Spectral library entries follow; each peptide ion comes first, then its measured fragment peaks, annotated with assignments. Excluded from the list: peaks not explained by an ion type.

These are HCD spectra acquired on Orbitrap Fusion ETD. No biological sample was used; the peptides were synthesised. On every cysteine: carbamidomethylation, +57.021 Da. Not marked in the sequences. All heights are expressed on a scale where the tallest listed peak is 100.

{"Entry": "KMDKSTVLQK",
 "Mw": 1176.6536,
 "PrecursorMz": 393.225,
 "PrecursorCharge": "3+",
 "mz": [101.071, 101.107, 104.053, 129.102, 130.086, 147.113, 161.091, 171.076, 173.128, 185.164, 189.086, 201.123, 213.160, 242.150, 243.116, 244.128, 247.074, 257.159, 258.144, 270.144, 275.170, 287.138, 288.156, 337.663, 357.157, 358.141, 375.169, 387.549, 388.255, 401.238, 402.254, 450.759, 459.766, 462.202, 486.235, 487.323, 503.268, 507.775, 516.278, 516.779, 525.287, 588.371, 657.389, 658.381, 673.337, 675.404, 691.347, 773.392, 790.413, 803.495, 918.525],
 "rel_int": [12.13, 3.81, 8.87, 100.00, 22.57, 28.54, 2.11, 1.80, 8.90, 4.79, 1.98, 4.23, 3.69, 20.03, 4.46, 10.84, 4.16, 15.55, 28.17, 4.77, 17.15, 7.40, 2.07, 3.82, 2.20, 9.08, 14.04, 24.52, 41.89, 1.96, 8.60, 2.29, 8.86, 6.65, 6.68, 27.39, 10.83, 3.45, 5.35, 7.07, 17.03, 17.00, 2.35, 2.30, 1.84, 20.12, 1.89, 2.05, 5.48, 4.52, 5.00],
 "assignment": ["imm Q", "a1", "imm M", "y1-18", "y1-17", "y1", "internal ST-28", "internal ST-18", "internal TV-28", "internal VL-28", "internal ST", "internal TV", "internal VL", "internal LQ", "b2-17", "internal DK", "internal MD", "y2-18", "y2-17", "internal STV-18", "y2", "b5-17(2+)", "internal STV", "b6-17(2+)", "b3-18", "b3-17", "b3", "prec-17(3+)", "y3", "internal STVL", "y7(2+)", "y8-18(2+)", "y8(2+)", "internal MDKS", "b4-17", "y4", "b4", "b9-17(2+)", "b9(2+)", "y9-17(2+)", "y9(2+)", "y5", "y6-18", "y6-17", "b6-18", "y6", "b6", "b7-17", "b7", "y7", "y8"]}
Match confidence: almost certain, 99%